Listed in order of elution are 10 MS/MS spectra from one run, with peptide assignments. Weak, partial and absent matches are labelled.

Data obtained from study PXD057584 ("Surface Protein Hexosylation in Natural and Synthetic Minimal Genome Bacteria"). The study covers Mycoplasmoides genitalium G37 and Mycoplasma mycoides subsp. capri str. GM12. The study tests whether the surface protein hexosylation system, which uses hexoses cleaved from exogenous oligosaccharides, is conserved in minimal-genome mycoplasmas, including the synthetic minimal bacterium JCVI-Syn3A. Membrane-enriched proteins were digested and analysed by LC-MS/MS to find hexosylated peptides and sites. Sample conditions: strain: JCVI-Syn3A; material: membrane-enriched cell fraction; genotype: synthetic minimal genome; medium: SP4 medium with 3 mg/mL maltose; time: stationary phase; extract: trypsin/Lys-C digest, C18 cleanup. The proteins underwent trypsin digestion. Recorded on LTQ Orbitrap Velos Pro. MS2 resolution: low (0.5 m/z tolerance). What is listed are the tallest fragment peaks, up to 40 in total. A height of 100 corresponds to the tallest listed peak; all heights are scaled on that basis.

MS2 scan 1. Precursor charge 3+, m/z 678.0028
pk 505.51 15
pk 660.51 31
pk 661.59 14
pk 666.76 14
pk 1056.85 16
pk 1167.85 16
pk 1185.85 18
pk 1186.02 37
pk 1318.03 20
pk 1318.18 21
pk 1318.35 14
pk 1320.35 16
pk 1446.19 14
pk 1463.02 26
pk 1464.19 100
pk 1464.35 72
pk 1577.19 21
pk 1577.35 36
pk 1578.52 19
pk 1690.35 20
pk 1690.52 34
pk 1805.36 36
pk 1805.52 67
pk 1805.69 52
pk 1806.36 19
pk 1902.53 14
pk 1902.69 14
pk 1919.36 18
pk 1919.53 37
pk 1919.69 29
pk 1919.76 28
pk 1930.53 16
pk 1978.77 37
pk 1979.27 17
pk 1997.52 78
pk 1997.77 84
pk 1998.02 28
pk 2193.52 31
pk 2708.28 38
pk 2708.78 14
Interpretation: LN(+0.98)NNLNNNSTVDSEINKK
Reliability: 0.10
Alternatives: LNNNLNNNSTVDSEIN(+0.98)KK (confidence 0.05); LNNNLNNN(+0.98)STVDSEINKK (confidence 0.05); LNNNLNN(+0.98)NSTVDSEINKK (confidence 0.05)
The fragments leave the site open.
Peak labels for the leading candidate: -

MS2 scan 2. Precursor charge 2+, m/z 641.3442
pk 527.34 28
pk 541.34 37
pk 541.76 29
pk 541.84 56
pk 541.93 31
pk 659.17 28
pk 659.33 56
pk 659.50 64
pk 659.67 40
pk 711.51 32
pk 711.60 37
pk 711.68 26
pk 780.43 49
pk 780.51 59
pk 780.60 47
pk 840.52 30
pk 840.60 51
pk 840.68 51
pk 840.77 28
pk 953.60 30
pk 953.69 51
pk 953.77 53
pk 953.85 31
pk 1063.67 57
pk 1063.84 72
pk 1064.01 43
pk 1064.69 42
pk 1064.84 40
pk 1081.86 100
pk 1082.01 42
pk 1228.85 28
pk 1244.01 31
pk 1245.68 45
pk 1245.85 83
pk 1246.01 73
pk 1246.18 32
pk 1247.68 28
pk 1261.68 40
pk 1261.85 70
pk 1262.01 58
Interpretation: SIQIEAIEHNK
Reliability: 0.75
Alternatives: none in contention
Peak labels: 527.34 is y(4) | 541.76 is y(9)++ | 711.60 is y(6) | 840.60 is y(7) | 953.77 is y(8) | 1081.86 is y(9)

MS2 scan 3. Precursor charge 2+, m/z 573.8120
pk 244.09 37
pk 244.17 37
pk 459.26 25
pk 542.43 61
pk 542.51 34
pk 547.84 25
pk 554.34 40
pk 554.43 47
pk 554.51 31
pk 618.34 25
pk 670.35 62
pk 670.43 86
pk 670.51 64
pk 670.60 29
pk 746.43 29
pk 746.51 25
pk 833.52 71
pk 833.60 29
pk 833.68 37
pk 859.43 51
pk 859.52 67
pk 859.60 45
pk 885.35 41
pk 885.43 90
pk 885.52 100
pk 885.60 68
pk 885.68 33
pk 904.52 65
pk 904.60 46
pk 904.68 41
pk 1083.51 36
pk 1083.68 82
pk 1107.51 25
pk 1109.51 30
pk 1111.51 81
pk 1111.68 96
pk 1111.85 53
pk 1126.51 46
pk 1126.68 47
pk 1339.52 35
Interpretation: ELAYQANLPK
Reliability: 0.99
Alternatives: none in contention
Molecular formula: C52H83N13O16 | Error: +1.2 ppm | Intensity explained: 23% | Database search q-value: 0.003
Peak labels: 244.17 is y(2) | 459.26 is b(4)-H2O | 542.43 is y(5) | 670.43 is y(6) | 833.52 is y(7) | 885.52 is b(8)-H2O | 904.52 is y(8)

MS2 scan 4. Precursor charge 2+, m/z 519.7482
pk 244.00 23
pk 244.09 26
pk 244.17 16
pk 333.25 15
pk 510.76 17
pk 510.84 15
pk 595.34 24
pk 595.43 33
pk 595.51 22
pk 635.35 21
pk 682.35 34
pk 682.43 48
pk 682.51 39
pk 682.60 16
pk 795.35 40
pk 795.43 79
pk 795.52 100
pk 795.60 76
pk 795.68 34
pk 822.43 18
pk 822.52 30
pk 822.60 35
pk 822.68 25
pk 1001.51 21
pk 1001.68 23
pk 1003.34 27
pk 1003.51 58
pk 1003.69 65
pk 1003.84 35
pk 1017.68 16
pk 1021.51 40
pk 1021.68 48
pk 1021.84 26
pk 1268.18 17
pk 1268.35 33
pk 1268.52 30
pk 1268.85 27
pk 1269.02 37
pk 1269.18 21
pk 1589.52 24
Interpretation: DQLDAYWK
Reliability: 0.30
Alternatives: none in contention
Peak labels: 244.09 is b(2) | 333.25 is y(2) | 510.76 is precursor-H2O++ | 682.43 is y(5) | 795.52 is y(6)

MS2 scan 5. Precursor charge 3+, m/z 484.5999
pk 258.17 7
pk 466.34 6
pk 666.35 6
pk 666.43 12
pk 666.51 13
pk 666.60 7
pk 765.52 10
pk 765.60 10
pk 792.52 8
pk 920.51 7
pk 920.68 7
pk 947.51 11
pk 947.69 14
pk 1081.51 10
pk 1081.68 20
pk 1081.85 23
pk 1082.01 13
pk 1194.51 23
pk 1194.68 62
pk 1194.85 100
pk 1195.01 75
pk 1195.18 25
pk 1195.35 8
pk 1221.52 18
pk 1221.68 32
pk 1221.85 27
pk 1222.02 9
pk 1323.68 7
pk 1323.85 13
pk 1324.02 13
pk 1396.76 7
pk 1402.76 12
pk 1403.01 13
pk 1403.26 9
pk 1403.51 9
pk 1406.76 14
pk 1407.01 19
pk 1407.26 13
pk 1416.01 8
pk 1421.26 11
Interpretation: unknown

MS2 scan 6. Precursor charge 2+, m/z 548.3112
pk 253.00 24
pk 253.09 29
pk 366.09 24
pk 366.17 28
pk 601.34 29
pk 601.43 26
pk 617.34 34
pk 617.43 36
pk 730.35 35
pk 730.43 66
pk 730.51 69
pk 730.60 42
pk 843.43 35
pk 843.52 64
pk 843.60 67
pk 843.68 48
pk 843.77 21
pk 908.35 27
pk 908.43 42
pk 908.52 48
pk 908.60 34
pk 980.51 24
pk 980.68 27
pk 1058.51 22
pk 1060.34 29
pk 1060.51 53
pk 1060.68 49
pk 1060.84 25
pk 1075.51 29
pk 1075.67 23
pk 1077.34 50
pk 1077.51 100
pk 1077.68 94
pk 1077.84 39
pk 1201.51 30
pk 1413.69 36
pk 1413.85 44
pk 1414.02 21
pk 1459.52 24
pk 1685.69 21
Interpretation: DHLIDTILR
Reliability: 0.70
Alternatives: none in contention
Peak labels: 253.09 is b(2) | 366.17 is b(3) | 617.43 is y(5) | 730.51 is y(6) | 843.60 is y(7) | 980.68 is y(8)

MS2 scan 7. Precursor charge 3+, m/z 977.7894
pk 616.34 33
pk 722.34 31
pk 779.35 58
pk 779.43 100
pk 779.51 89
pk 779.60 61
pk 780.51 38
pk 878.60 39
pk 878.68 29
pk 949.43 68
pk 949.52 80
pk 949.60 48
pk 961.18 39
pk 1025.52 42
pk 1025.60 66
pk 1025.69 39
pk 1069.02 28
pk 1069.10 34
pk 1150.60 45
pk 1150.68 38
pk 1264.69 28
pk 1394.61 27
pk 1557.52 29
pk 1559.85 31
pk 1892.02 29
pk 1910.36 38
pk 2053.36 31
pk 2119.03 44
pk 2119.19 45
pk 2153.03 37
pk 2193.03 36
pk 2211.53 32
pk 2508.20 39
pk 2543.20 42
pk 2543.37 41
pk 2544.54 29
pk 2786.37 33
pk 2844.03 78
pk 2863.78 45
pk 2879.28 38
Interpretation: KDDSYINLSNN(+0.98)GNNNNQFVYNINQK
Reliability: 0.15
Alternatives: KDDSYINLSNNGNNN(+0.98)NQFVYNINQK (confidence 0.15); KDDSYINLSNNGNN(+0.98)NNQFVYNINQK (confidence 0.15); KDDSYINLSNNGNNNN(+0.98)QFVYNINQK (confidence 0.15)
The fragments leave the site open.
Peak labels for the leading candidate: 616.34 is y(5) | 722.34 is b(6) | 779.43 is y(6) | 878.60 is y(7) | 949.52 is b(8) | 1025.60 is y(8) | 1150.60 is b(10) | 2153.03 is b(19) | 2543.20 is b(22)

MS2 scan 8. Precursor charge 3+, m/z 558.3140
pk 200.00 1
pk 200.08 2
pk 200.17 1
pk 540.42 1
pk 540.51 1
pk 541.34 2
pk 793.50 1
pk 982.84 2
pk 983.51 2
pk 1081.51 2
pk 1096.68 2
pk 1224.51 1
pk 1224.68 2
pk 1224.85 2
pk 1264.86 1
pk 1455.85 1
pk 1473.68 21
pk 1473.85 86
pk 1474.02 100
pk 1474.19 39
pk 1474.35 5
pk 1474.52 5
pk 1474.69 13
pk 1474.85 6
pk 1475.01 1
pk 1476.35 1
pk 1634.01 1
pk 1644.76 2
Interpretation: unidentified

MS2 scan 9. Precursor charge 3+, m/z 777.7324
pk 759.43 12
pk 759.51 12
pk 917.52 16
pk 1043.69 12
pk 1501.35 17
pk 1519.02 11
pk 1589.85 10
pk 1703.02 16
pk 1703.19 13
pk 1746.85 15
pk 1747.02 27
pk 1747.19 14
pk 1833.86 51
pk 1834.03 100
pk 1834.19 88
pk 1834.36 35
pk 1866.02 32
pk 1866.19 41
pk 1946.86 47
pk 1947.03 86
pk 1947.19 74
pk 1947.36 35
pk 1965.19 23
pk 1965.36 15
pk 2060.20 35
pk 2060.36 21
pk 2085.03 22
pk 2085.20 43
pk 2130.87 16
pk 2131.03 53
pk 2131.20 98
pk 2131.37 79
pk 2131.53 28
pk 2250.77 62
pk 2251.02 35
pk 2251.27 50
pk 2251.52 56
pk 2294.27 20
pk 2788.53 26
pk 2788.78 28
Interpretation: TVALISYDNSVNH(+57.02)AVTELAEK
Reliability: 0.20
Alternatives: TVALISYD(+57.02)NSVNHAVTELAEK (confidence 0.05); TVALISYDNSVNHAVTE(+57.02)LAEK (confidence 0.05); TVALISYDNSVNHAVTELAE(+57.02)K (confidence 0.05)
The fragments leave the site open.
Peak labels for the leading candidate: 917.52 is y(16)++ | 1747.02 is y(15) | 1834.03 is y(16) | 1947.03 is y(17) | 2060.20 is y(18) | 2131.20 is y(19)

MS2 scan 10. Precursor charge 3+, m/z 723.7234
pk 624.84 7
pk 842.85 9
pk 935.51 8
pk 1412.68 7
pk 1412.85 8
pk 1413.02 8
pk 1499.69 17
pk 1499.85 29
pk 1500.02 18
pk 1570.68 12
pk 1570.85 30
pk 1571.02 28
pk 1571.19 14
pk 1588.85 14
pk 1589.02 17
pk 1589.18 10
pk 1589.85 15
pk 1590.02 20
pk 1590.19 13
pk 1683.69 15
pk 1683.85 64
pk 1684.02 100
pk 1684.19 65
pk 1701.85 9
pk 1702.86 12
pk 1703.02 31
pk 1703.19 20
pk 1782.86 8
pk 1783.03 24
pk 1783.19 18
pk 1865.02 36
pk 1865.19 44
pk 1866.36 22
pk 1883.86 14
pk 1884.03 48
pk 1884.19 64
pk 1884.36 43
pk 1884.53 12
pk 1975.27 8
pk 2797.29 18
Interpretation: DGITVIASNPVDVITHVYQK
Reliability: 0.45
Alternatives: none in contention
Peak labels: 842.85 is y(15)++ | 1412.85 is y(12) | 1499.85 is y(13) | 1570.85 is y(14) | 1684.02 is y(15) | 1783.03 is y(16) | 1884.19 is y(17)